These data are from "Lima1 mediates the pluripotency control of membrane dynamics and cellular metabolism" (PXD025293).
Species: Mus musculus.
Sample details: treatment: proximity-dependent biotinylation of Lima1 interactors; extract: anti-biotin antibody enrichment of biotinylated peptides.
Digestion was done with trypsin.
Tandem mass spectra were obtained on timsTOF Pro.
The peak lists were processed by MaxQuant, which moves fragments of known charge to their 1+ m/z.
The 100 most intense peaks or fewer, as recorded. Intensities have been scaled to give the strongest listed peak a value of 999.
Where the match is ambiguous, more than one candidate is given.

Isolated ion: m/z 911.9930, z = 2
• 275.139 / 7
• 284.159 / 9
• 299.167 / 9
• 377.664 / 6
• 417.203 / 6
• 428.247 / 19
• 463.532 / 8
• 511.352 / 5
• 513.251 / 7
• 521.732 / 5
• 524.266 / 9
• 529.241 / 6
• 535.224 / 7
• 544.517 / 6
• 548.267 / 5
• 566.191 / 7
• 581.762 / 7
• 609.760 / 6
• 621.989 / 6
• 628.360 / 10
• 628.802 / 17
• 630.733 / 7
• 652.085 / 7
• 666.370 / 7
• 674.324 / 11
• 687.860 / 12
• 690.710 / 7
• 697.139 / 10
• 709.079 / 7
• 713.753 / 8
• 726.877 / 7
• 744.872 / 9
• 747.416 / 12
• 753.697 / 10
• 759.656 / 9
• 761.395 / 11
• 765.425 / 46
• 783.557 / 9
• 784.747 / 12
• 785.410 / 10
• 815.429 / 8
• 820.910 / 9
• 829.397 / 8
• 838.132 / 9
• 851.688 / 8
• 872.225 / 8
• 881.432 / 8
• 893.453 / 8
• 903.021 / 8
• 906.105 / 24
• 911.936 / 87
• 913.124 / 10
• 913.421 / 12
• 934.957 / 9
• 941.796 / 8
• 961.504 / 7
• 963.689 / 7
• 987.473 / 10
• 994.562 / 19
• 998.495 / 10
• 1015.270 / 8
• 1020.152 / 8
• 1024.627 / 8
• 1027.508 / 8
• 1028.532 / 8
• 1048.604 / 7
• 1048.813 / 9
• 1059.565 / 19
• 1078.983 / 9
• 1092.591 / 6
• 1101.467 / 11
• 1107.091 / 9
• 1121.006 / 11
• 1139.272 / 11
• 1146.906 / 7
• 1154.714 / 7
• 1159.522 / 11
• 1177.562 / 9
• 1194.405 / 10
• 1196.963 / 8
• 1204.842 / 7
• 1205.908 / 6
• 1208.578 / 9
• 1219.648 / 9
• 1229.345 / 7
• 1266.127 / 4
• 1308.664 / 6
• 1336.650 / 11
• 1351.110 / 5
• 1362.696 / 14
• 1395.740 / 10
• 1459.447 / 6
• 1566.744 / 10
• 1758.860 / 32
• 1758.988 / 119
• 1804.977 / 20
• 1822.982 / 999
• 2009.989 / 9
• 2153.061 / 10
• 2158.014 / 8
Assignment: VTVQLSHPADM[Oxidation]QLVLR - 0.60 / another sequence or form - 0.40
Fragment assignments: 428.247 b4; 628.360 b6; 747.416 b7-H2O; 765.425 b7; 961.504 y8; 994.562 y9-CH4SO; 1177.562 b11-H2O; 1395.740 y12; 1822.982 prec